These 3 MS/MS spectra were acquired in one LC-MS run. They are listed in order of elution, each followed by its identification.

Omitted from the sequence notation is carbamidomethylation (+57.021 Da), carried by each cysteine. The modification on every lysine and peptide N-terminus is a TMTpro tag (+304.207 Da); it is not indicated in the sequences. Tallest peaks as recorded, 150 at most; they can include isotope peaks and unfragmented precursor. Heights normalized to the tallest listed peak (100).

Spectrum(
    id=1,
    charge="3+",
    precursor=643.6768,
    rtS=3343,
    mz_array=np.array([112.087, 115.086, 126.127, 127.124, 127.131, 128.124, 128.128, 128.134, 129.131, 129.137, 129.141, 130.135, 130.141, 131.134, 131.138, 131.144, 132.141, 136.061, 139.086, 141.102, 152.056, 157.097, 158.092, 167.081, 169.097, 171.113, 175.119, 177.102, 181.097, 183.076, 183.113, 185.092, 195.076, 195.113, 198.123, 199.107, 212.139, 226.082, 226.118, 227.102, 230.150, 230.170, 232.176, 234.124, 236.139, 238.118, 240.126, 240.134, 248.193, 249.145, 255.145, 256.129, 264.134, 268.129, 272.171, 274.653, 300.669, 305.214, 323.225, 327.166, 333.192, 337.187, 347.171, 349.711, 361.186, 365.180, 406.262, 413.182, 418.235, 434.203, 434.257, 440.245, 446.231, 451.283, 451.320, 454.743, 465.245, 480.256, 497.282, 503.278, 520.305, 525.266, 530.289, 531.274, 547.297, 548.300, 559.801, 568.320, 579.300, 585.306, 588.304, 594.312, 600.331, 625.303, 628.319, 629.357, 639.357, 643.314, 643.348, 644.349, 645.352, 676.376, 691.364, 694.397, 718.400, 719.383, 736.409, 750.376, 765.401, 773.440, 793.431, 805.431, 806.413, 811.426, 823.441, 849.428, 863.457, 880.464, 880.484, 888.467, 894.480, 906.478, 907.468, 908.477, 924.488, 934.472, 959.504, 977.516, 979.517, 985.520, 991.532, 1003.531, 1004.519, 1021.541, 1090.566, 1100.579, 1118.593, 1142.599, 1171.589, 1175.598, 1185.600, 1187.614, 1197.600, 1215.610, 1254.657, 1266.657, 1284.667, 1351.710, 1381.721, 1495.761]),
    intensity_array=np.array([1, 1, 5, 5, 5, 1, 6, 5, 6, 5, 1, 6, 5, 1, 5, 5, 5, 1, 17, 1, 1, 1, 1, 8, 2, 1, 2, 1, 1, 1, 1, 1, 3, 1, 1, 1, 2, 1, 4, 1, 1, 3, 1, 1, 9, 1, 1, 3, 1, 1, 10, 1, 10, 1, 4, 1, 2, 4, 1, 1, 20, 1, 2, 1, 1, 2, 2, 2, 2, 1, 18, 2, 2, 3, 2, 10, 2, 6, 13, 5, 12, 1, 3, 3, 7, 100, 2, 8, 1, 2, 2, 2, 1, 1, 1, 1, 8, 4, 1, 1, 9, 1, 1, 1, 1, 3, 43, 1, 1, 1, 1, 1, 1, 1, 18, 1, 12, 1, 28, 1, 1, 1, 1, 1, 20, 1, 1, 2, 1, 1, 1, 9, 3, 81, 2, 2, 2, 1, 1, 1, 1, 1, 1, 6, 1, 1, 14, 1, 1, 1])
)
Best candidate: ENPPS(-18.01)PPTSPAAPQPR [probable]
Chemical formula: C79[13C]7H134N22[15N]2O26 | Order not shown by the fragments: P13-Q14
Peaks accounted for:
548.300	b2
1021.541	y10
736.409	y7
880.484	a6
924.488	y9
823.441	y8
434.257	b1
139.086	internal PS(-18.01)-CO
1284.667	y13
497.282	y4
520.305	a2
264.134	internal PPS(-18.01)
255.145	y2-NH3
645.352	b3
1003.531	y10-H2O
568.320	y5
639.357	y6
167.081	internal PS(-18.01)
480.256	y4-NH3
130.135	reporter ion
129.131	reporter ion
128.128	reporter ion
127.124	reporter ion
127.131	reporter ion
131.138	reporter ion
129.137	reporter ion
132.141	reporter ion
126.127	reporter ion
128.134	reporter ion
130.141	reporter ion
131.144	reporter ion
272.171	y2
305.214	whole tag
226.118	internal PQ
530.289	b2-H2O
1004.519	y10-NH3
719.383	y7-NH3
531.274	b2-NH3
240.134	internal PAA
1100.579	y11-H2O
169.097	internal PA
1118.593	y11
559.801	y11++
365.180	internal S(-18.01)PPT
406.262	a1
594.312	y12++
465.245	internal PAAPQ
175.119	y1
585.306	y12-H2O++
361.186	internal PPS(-18.01)P
141.102	internal PA-CO
1266.657	y13-H2O
811.426	b5
525.266	internal PTSPAA
185.092	internal SP
256.129	internal SPA
195.113	internal PP
337.187	internal PAAP
327.166	internal SPAA
906.478	y9-H2O
1187.614	y12
249.145	y4++
806.413	y8-NH3
805.431	y8-H2O
238.118	internal SPA-H2O
158.092	y1-NH3
908.477	b6
628.319	b3-NH3
157.097	internal SP-CO
199.107	internal PT
198.123	internal PQ-CO
691.364	y14++
181.097	internal PT-H2O
1495.761	y15
1381.721	y14
171.113	internal PT-CO
1175.598	b9-H2O
907.468	y9-NH3
131.134	reporter ion
128.124	reporter ion
129.141	reporter ion
112.087	R-NH3 immonium

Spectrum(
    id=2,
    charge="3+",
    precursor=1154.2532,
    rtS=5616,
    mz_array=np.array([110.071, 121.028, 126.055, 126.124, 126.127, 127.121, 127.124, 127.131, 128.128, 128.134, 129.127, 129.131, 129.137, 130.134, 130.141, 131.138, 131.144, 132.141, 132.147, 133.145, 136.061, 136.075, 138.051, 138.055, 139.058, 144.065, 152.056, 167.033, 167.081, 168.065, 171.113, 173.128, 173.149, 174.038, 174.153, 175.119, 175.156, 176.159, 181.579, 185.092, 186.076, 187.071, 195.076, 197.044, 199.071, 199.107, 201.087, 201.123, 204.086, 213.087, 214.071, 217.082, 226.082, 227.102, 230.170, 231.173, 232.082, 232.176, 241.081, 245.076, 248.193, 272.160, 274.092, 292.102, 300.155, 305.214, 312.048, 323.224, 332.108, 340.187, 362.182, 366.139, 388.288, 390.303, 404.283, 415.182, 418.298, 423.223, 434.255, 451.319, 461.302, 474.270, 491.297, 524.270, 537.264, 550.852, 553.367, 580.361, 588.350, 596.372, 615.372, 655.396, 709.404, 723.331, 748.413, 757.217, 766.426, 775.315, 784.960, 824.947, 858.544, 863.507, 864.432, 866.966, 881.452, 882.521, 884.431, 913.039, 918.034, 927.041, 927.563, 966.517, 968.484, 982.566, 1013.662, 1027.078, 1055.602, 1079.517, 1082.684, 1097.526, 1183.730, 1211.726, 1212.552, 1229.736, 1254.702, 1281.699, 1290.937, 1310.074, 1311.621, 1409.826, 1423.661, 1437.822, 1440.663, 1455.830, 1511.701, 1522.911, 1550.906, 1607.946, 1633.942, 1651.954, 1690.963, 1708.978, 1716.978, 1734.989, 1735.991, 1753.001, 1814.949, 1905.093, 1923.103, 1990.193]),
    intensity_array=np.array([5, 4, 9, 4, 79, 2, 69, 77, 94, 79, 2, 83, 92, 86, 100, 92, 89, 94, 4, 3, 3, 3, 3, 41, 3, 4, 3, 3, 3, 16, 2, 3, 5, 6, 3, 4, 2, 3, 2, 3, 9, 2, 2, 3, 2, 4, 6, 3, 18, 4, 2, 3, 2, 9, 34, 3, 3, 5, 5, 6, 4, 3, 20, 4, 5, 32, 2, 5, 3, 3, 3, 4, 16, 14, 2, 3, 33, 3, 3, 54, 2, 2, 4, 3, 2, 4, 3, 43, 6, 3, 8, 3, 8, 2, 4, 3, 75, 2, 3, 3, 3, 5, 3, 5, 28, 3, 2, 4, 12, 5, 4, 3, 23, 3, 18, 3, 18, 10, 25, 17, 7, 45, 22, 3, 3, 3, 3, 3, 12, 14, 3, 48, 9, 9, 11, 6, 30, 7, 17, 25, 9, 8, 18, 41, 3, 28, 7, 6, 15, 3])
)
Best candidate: LYKSEPELT(+79.97)TVAEVDESN(+0.98)GEEK [probable]
Chemical formula: C129[13C]21H242N27[15N]6O56P | Order not shown by the fragments: Y2-K3, P6-E7, T9-V11
Peaks accounted for:
130.141	reporter ion
128.128	reporter ion
132.141	reporter ion
131.138	reporter ion
129.137	reporter ion
131.144	reporter ion
130.134	reporter ion
129.131	reporter ion
128.134	reporter ion
126.127	reporter ion
127.131	reporter ion
766.426	y4
127.124	reporter ion
451.319	y1
1437.822	b7-H2O
1211.726	b5-H2O
580.361	y2
418.298	b1
305.214	whole tag
1550.906	b8-H2O
881.452	y5
1753.001	b10-H3PO4
1082.684	b4-H2O
1651.954	b9-H3PO4
968.484	y6
1212.552	y8
1013.662	b3
1097.526	y7
1923.103	b12-H3PO4
390.303	a1
1311.621	y9
1511.701	y11
1079.517	y7-H2O
1440.663	y10
227.102	internal EP
1455.830	b7
615.372	b5++
709.404	y3
245.076	internal DE
201.087	internal AE
300.155	internal VAE
199.107	internal EP-CO
550.852	b4++
126.124	reporter ion
748.413	y4-H2O
132.147	reporter ion
864.432	y5-NH3
415.182	internal AEVD
1229.736	b5
332.108	internal DES
340.187	internal PEL
272.160	internal TVA
133.145	reporter ion
136.075	Y immonium
201.123	internal TV
217.082	internal SE
596.372	internal YK
553.367	a2
966.517	b11-H2O++
173.128	internal TV-CO
784.960	b8++
199.071	internal SE-H2O
187.071	internal GE
127.121	reporter ion
129.127	reporter ion
171.113	internal VA

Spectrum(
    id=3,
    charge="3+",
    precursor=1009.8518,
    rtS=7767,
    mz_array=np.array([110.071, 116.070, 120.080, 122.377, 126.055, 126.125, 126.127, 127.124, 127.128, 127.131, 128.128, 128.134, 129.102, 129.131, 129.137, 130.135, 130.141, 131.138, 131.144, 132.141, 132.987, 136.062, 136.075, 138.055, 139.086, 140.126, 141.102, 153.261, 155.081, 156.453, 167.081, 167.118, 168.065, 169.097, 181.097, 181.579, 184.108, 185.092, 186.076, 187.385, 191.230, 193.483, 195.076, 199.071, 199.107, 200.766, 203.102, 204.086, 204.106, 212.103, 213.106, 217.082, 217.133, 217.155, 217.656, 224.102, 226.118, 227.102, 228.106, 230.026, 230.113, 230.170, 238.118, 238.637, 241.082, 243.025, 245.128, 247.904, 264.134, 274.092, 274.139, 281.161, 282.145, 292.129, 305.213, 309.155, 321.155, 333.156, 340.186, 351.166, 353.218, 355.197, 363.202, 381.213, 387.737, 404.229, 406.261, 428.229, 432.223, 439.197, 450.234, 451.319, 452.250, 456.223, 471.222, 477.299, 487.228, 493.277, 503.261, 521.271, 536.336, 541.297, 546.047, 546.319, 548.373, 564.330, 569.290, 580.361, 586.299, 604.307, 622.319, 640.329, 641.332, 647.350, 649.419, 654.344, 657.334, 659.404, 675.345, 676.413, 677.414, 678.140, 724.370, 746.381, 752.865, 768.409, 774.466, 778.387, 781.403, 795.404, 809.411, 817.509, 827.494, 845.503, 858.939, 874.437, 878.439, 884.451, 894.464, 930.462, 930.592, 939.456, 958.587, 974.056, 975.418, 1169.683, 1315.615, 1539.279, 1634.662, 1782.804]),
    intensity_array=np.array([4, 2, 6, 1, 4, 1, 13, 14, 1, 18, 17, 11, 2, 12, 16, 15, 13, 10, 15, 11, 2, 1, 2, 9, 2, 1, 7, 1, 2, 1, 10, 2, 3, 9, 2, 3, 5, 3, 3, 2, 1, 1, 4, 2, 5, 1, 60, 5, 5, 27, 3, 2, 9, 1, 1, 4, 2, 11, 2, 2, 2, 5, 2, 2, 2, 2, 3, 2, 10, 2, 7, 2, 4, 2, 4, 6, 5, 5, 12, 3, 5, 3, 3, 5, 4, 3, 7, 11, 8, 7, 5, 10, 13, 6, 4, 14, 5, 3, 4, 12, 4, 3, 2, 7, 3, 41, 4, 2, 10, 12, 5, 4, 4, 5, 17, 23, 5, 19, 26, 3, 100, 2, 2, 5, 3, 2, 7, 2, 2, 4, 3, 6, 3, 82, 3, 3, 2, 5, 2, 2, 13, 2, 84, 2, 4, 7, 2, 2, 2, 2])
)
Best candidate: TASLPAIPNPFPELTGAAPGS(+79.97)PPSVAPS [probable]
Chemical formula: C128[13C]7H213N30[15N]2O44P | Order not shown by the fragments: P8-N9, P10-A18, P19-S21, P22-V25, P27-S28
Peaks accounted for:
677.414	b4
958.587	b7
845.503	b6
203.102	y2
564.330	b3
212.103	internal PN
654.344	y7
659.404	b4-H2O
127.131	reporter ion
128.128	reporter ion
649.419	a4
129.137	reporter ion
130.135	reporter ion
131.144	reporter ion
127.124	reporter ion
477.299	b2
126.127	reporter ion
930.592	a7
130.141	reporter ion
452.250	internal PPSVA
129.131	reporter ion
340.186	internal PEL
227.102	internal PE
128.134	reporter ion
132.141	reporter ion
131.138	reporter ion
264.134	internal PPS-H2O
217.133	internal PF-CO
169.097	internal PA
546.319	b3-H2O
274.139	y3
1169.683	b9
774.466	b5
141.102	internal PA-CO
406.261	b1
817.509	a6
456.223	internal PNPF
309.155	internal PNP
120.080	F immonium
381.213	internal PPSV
199.107	internal PE-CO
184.108	internal PN-CO
204.106	y2 iso1
471.222	internal PFPE
536.336	a3
569.290	internal PELTGA
305.213	whole tag
975.418	y10
282.145	internal PPS
245.128	internal PF
355.197	y4-H2O
493.277	internal PAIPN
213.106	internal PN iso1
827.494	b6-H2O
185.092	y2-H2O
155.081	internal PG
226.118	internal APG
228.106	internal PE iso1
230.113	internal TGA
127.128	reporter ion
126.125	reporter ion

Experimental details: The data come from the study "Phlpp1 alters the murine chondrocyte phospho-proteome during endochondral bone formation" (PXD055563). The material is from Mus musculus. Sample details: material: chondrocytes; extract: phosphopeptide enriched (Fe-NTA); fraction: 08. The protein sample was treated with trypsin for digestion. Spectra were acquired on Orbitrap Fusion Lumos.